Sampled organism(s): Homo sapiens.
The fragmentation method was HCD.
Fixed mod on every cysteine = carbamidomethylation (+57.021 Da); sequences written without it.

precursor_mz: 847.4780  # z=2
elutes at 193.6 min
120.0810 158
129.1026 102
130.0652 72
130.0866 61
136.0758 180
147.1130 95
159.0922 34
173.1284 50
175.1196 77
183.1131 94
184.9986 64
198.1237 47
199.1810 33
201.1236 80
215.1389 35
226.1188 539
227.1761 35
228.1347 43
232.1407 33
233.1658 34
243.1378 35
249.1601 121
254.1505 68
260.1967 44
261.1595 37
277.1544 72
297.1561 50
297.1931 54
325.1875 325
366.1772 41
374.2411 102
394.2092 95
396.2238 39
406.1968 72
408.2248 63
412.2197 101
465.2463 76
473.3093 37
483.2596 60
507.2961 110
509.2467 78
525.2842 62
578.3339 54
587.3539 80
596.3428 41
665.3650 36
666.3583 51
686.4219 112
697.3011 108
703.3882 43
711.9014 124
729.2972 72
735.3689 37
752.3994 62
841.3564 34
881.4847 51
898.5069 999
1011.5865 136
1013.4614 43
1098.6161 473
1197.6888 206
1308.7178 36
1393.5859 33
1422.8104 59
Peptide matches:
#1 ISAPQVSIPDVNVNLK (confidence 99%)
Modified residues: none
Elemental formula: C75H128N20O24
Precursor error: +0.2 ppm
Explained intensity: 67%
Backbone bonds with an ion: 12 of 15
Organism: Homo sapiens
Measured neutral mass: 1692.941 Da
Residues whose order the peaks leave open: I1-S2, P4-Q5, P9-D10
Assigned peaks: 129.1026 (y1-H2O); 130.0866 (y1-NH3); 147.1130 (y1); 173.1284 (a2); 183.1131 (b2-H2O); 198.1237 (int. PQ-CO); 201.1236 (b2); 226.1188 (int. PQ); 228.1347 (int. QV); 254.1505 (b3-H2O); 260.1967 (y2); 297.1561 (int. APQ); 325.1875 (int. PQV); 374.2411 (y3); 396.2238 (int. APQV); 412.2197 (int. PQVS); 473.3093 (y4); 578.3339 (b6-H2O); 587.3539 (y5); 596.3428 (b6); 665.3650 (b7-H2O); 686.4219 (y6); 703.3882 (y13-NH3++); 711.9014 (y13++); 881.4847 (y8-NH3); 898.5069 (y8); 1011.5865 (y9); 1098.6161 (y10); 1197.6888 (y11); 1308.7178 (y12-NH3); 1422.8104 (y13)